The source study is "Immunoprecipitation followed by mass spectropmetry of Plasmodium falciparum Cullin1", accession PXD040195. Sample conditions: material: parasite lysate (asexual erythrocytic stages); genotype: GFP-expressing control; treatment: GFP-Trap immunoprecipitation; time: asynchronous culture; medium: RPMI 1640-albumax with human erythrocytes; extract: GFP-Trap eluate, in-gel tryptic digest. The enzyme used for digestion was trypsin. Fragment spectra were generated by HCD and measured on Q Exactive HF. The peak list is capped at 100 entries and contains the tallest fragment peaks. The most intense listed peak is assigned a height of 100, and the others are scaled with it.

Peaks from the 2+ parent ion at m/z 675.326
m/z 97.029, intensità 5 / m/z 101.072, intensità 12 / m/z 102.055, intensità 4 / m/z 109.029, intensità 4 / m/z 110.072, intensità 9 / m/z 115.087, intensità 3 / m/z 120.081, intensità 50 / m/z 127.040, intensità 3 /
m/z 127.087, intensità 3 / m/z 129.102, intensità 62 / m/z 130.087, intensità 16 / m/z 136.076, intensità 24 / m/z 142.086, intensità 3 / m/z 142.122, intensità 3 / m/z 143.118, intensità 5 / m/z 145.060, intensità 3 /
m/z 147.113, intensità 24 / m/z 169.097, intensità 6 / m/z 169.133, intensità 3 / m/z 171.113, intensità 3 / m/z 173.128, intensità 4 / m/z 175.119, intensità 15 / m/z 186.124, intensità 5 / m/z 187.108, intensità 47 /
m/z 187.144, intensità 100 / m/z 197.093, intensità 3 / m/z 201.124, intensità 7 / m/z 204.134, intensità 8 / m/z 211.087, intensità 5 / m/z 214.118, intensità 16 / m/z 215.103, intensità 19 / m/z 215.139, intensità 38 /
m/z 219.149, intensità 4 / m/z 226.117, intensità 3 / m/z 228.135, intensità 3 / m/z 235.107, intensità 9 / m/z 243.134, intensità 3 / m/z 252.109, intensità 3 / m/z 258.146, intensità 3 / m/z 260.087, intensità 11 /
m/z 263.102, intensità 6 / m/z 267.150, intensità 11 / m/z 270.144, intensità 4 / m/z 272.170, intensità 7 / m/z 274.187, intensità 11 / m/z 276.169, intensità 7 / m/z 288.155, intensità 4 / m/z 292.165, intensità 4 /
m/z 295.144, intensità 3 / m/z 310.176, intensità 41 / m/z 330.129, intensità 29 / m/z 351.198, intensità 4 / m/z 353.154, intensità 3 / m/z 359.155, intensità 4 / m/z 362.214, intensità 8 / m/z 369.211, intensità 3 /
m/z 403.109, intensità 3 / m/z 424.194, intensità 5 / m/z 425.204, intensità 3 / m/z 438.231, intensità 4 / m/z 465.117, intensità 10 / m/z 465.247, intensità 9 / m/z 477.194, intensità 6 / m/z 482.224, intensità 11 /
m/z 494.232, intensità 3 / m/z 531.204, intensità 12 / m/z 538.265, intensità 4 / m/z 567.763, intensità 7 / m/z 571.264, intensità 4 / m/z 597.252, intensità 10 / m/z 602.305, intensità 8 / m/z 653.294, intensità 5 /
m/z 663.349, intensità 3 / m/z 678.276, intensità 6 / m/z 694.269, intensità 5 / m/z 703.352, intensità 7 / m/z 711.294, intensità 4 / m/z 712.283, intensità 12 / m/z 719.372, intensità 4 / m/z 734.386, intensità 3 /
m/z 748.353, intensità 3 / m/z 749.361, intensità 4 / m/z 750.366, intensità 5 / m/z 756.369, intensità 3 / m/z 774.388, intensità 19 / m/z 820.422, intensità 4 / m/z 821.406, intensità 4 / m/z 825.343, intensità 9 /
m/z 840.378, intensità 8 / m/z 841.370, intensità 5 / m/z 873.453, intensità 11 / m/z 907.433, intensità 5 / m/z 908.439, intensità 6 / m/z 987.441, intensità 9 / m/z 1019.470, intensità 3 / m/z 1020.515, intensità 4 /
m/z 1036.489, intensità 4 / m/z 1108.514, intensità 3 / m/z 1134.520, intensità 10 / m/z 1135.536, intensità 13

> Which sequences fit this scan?
DVDFVATHNFGK
Confidence: 99%
Other contenders: none found

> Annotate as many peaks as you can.
147.113 is y1 +K, 204.134 is y2 +G, 351.198 is y3 +F, 465.247 is y4 +N, 602.305 is y5 +H, 703.352 is y6 +T, 774.388 is y7 +A, 873.453 is y8 +V, 1020.515 is y9 +F, 1135.536 is y10 +D, 215.103 is b2 +DV, 330.129 is b3 +D, 477.194 is b4 +F, 748.353 is b7 +VAT, 129.102 is y1-H2O, 130.087 is y1-NH3, 186.124 is y2-H2O, 756.369 is y7-H2O, 197.093 is b2-H2O, 187.108 is a2, 353.154 is THN internal, 424.194 is ATHN internal, 110.072 is imm(H), 120.081 is imm(F)

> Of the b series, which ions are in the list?
b2, b3, b4 and b7.

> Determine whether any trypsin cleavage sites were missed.
None.